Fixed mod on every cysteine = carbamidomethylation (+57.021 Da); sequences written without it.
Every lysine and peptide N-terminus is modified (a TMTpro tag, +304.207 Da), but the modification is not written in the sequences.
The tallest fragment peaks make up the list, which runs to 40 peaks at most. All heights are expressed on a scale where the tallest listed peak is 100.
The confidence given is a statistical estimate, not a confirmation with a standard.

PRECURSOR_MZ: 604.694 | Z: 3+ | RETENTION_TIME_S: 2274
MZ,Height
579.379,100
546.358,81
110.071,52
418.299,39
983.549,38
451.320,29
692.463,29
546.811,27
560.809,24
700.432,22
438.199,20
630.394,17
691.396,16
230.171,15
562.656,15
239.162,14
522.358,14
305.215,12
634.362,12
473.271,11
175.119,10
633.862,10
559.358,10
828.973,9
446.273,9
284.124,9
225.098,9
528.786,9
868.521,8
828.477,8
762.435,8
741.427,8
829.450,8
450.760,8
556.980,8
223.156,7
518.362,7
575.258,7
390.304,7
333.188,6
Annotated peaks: y1 +K at 451.320 | y2 +A at 522.358 | y3 +G at 579.379 | y4 +I at 692.463 | y10++ at 633.862 | b1 +L at 418.299 | b2 +Q at 546.358 | b4 +PG at 700.432 | b6 +PA at 868.521 | b7 +D at 983.549 | b8++ +H at 560.809 | a1 at 390.304 | a2 at 518.362 | int PAD at 284.124 | int PGPAD at 438.199 | int PGPADH at 575.258 | H immonium at 110.071 | intact tag at 305.215 | y10++ M+1 at 634.362
Proposed peptides:
* LQPGPADHIGAK | 99%
Calculated monoisotopic mass: 1811.0551 Da; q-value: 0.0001; Protein match: Mitochondrial assembly of ribosomal large subunit protein 1 (Malsu1, Q9CWV0); Location: 74-85; Species: Mus musculus; Precursor neutral mass: 1811.060 Da

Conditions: Organism(s): Mus musculus. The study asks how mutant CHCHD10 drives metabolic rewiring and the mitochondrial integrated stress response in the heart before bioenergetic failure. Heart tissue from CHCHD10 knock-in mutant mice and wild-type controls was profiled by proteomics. Experimental condition: material: heart. Protein cleavage by trypsin. Note that the data were acquired on Orbitrap Fusion Lumos with HCD fragmentation.